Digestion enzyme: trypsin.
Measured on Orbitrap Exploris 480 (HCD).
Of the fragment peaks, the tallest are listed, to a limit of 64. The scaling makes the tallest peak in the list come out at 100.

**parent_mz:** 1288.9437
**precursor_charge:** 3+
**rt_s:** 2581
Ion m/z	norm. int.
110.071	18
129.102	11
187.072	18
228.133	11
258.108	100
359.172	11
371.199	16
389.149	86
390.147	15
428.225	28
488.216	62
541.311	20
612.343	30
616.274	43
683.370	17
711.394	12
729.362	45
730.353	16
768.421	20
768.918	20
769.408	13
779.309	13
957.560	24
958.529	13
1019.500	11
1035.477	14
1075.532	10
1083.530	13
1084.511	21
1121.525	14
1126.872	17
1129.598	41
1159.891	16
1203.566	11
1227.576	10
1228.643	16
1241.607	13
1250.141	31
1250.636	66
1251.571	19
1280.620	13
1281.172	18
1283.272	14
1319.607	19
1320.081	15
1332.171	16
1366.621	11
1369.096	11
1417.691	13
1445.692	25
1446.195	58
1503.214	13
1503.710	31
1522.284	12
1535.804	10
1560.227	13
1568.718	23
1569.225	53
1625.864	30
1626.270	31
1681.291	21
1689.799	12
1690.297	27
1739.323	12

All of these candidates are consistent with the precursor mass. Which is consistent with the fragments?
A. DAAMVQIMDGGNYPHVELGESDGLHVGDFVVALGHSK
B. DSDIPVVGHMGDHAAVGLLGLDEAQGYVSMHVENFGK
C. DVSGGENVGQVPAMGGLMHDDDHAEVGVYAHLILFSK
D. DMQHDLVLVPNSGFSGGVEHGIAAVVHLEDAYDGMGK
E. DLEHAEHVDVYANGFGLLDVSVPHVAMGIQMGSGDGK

A - DAAMVQIMDGGNYPHVELGESDGLHVGDFVVALGHSK.

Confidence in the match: 0.90
Assigned peaks: immonium H 110.071; y1-H2O 129.102; b2 187.072; internal VQ 228.133; b3 258.108; internal MVQ 359.172; y3 371.199; b4 389.149; y4 428.225; b5 488.216; y5 541.311; y6 612.343; b6 616.274; y13^2 683.370; b7 729.362; y15^2 768.421; y15^2 iso1 768.918; y9 957.560; y21^2 1083.530; y11 1129.598; y24-NH3^2 1241.607; y24^2 1250.141; y24^2 iso1 1250.636; precursor-NH3^3 1283.272; y28^2 1445.692; y28^2 iso1 1446.195; y29^2 1503.214; y29^2 iso1 1503.710; y15 1535.804; y30-NH3^2 1560.227; y30^2 1568.718; b30-NH3^2 1569.225; b34-NH3^2 1739.323